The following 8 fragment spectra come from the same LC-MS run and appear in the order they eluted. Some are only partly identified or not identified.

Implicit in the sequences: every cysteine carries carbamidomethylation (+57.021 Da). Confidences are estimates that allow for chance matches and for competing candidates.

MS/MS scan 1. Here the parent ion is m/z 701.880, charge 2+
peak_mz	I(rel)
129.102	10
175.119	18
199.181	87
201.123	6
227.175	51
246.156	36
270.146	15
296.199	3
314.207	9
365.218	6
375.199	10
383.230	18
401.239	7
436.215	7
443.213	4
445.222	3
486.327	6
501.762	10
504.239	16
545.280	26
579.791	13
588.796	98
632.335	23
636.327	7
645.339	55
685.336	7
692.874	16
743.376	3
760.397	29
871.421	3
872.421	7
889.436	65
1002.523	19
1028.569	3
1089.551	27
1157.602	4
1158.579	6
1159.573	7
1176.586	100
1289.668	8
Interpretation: IISSIEQKEE(me)GR
Confidence: about even, 60%
Also possible: IISSIEQKEEGR(me) (less likely, 20%)
What each peak is for the leading candidate: y1 175.119; y3 375.199; y4 504.239; y5 632.335; y6 760.397; y7 889.436; y7^2+ 445.222; y8 1002.523; y8^2+ 501.762; y9 1089.551; y9^2+ 545.280; y10 1176.586; y10^2+ 588.796; y11 1289.668; y11^2+ 645.339; b2 227.175; b3 314.207; b4 401.239; b9 1028.569; y7-18 871.421; y7-18^2+ 436.215; y10-18 1158.579; y10-18^2+ 579.791; y11-18^2+ 636.327; b3-18 296.199; b4-18 383.230; a2 199.181; parent-18^2+ 692.874; internal IS 201.123; y10-18 iso1 1159.573

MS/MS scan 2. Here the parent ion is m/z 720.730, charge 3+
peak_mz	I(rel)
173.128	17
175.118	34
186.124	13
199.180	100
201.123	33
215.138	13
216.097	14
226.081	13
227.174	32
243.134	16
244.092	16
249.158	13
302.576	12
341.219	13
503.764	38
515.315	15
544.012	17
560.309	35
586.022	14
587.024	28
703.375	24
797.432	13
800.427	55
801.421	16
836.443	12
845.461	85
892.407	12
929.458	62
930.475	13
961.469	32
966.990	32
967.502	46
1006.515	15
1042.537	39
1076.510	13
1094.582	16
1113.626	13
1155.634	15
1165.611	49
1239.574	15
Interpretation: IINEPTAAAIAYGLDKKGGEK picked at isotope +1
Confidence: highly likely, 85%
Theoretical neutral mass: 2158.1634 Da
Order taken from the database: P5-I10, Y12-K21
What each peak is: y10 1094.582; y11 1165.611; y17^2+ 845.461; y19^2+ 966.990; b2 227.174; b3 341.219; y17-18^2+ 836.443; a2 199.180; internal GGE-18 226.081; internal GGE 244.092

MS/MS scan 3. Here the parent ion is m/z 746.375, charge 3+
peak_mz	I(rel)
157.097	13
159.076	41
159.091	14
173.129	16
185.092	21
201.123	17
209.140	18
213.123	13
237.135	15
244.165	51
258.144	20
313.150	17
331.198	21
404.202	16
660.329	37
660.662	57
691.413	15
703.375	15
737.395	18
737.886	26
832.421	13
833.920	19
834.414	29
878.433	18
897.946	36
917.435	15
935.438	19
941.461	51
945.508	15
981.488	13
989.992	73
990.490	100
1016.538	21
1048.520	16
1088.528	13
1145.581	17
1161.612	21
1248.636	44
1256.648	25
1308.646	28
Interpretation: SAVPSGASTGIYEALELRDGDK picked at isotope +1
Confidence: almost certain, 99%
Theoretical neutral mass: 2235.1019 Da
Order taken from the database: S1-A2, G6-A7, S8-I11, L17-K22
What each peak is: y6 703.375; y7 832.421; y8 945.508; y9 1016.538; y10 1145.581; y11 1308.646; y15^2+ 833.920; y17^2+ 897.946; y18^2+ 941.461; y19^2+ 989.992; y19^3+ 660.329; b2 159.076; b3 258.144; y19-17^2+ 981.488; internal PSGA 313.150; y19^3+ iso1 660.662; y15^2+ iso1 834.414; y19^2+ iso1 990.490

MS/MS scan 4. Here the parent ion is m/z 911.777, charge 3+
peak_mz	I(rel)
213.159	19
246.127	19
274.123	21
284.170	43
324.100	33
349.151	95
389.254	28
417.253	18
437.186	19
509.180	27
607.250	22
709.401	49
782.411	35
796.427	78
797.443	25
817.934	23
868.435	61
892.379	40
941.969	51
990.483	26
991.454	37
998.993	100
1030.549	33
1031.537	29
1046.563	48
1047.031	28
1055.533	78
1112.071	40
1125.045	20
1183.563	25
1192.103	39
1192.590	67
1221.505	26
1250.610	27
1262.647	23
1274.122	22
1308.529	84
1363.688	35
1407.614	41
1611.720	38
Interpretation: NAYCLLNFGDSITTDHISPAGSIHK picked at isotope +2
Confidence: almost certain, 99%
Theoretical neutral mass: 2730.3072 Da
Order taken from the database: N1-Y3, G9-D10, S11-I12, T14-D15, H16-I17, P19-I23, H24-K25
What each peak is: y2 284.170; y7 709.401; y8 796.427; y10 1046.563; y12 1262.647; y13 1363.688; y15^2+ 782.411; y17^2+ 868.435; y18^2+ 941.969; y19^2+ 998.993; y20^2+ 1055.533; y21^2+ 1112.071; y22^2+ 1192.103; b3 349.151; b4 509.180; y19-17^2+ 990.483; y20-17^2+ 1047.031; y22-17^2+ 1183.563; internal CL-28 246.127; internal CL 274.123; internal YC 324.100; internal YCL 437.186

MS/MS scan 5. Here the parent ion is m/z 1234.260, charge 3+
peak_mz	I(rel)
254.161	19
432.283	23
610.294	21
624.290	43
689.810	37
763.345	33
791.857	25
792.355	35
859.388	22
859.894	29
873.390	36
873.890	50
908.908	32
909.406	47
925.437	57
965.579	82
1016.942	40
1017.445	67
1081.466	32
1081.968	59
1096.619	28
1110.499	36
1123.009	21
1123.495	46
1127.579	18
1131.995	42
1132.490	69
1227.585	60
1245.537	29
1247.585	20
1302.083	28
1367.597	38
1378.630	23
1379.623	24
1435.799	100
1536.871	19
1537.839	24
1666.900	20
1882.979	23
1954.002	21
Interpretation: RPEEIGAGDQGHMFGYATDETPELMPLSHVLATK picked at isotope +3
Confidence: highly likely, 90%
Theoretical neutral mass: 3696.7552 Da
Order taken from the database: R1-P2, E3-D9, Q10-H12, T18-D19, P22-L24, P26-V30, L31-K34
What each peak is: y4 432.283; y9 965.579; y10 1096.619; y13 1435.799; b2 254.161; b9 925.437; b12 1247.585; b12^2+ 624.290; b13 1378.630; b13^2+ 689.810; b14^2+ 763.345; b15^2+ 791.857; b16^2+ 873.390; b17^2+ 908.908; b19^2+ 1016.942; b20^2+ 1081.466; b21^2+ 1131.995; parent-17^3+ 1227.585; b15^2+ iso1 792.355; b16^2+ iso1 873.890; b17^2+ iso1 909.406; b19^2+ iso1 1017.445; b20^2+ iso1 1081.968; b21^2+ iso1 1132.490; b13 iso1 1379.623

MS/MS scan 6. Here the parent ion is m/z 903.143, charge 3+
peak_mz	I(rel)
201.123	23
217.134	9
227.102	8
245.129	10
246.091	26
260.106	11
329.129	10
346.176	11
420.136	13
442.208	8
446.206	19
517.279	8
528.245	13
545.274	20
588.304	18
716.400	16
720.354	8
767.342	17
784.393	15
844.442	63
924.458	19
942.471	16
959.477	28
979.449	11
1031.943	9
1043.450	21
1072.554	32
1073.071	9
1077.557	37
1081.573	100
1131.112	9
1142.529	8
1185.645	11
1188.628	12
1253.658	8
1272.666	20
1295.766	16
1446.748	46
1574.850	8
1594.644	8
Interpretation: AKIELSSTTQTEINLPFITADASGAK picked at isotope +1
Confidence: less likely, 30%
Also possible: AKIELSSTTQTEIN(deam)LPFITADASGAK (less likely, 20%); AKIELSSTTQ(deam)TEINLPFITADASGAK (less likely, 5%)
What each peak is for the leading candidate: y8 720.354; y11 1077.557; y2-17 201.123

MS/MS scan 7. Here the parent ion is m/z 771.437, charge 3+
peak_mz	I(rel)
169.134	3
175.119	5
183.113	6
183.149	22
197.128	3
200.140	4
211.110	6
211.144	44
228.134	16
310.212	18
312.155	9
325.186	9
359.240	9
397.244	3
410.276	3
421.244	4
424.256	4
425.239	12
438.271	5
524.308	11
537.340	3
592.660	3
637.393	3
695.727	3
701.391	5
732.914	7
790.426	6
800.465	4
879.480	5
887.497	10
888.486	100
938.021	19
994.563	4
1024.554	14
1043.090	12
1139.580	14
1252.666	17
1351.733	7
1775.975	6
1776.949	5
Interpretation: no reliable match

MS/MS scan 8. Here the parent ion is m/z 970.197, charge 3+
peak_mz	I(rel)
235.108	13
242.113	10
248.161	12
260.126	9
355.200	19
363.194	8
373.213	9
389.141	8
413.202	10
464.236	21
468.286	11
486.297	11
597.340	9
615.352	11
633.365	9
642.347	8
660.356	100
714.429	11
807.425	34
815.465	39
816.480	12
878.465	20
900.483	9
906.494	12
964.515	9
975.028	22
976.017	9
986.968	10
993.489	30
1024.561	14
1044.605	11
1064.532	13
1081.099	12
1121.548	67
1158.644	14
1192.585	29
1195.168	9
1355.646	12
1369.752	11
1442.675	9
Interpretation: DFGSIDILVHSLANGPEVTKPLLETSR
Confidence: highly likely, 90%
Theoretical neutral mass: 2907.5342 Da
Order taken from the database: D1-I5, D6-I7, S11-G15, P16-V18, T19-K20, P21-E24, T25-R27
What each peak is: y3 363.194; y7 815.465; y9 1044.605; y12 1369.752; y17^2+ 906.494; y18^2+ 975.028; y19^2+ 1024.561; y20^2+ 1081.099; y22^2+ 1195.168; b4-18 389.141; a2 235.108; parent-17^3+ 964.515

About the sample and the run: Experimental condition: organism: Frankia alni; strain: ACN14a. Digested with trypsin. Spectra from Q Exactive HF.